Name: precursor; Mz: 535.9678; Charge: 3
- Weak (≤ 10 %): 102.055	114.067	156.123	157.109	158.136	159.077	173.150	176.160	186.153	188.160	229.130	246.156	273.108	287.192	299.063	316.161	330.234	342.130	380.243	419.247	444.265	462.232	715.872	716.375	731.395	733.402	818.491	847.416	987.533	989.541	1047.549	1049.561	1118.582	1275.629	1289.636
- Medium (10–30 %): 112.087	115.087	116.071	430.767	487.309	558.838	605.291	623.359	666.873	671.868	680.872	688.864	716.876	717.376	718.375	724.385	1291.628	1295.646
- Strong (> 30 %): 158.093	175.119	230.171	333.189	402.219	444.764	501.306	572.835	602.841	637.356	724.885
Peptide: (tmt)-GDK(tmt)EIE(me)ESAR
Certainty: 90%
Calculated mass: 1604.8775 Da
Mass error: +2.5 ppm
Matched intensity: 64%
Measured neutral mass: 1604.882 Da
Residues the ladder does not order: none
What each peak is: y1 +R = 175.119, y2 +A = 246.156, y3 +S = 333.189, y4 +E = 462.232, y5 +E(me) = 605.291, y6 +I = 718.375, y7 +E = 847.416, y8++ +K(tmt) = 602.841, b1 +(tmt)-G = 287.192, b2 +D = 402.219, b3++ +K(tmt) = 380.243, b4++ +E = 444.764, b5++ +I = 501.306, b6++ +E(me) = 572.835, b7++ +E = 637.356, b8++ +S = 680.872, y1-H2O = 157.109, y1-NH3 = 158.093, y2-NH3 = 229.130, y3-NH3 = 316.161, b8-H2O++ = 671.868, int(SA) = 159.077, int(E(me)E) = 273.108, int(K(tmt)E) = 487.309, imm. E = 102.055, imm. R-NH3 = 112.087, whole tag = 230.171

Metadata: The sample derives from Mus musculus. The digesting enzyme was trypsin. Instrument: Q Exactive, HCD.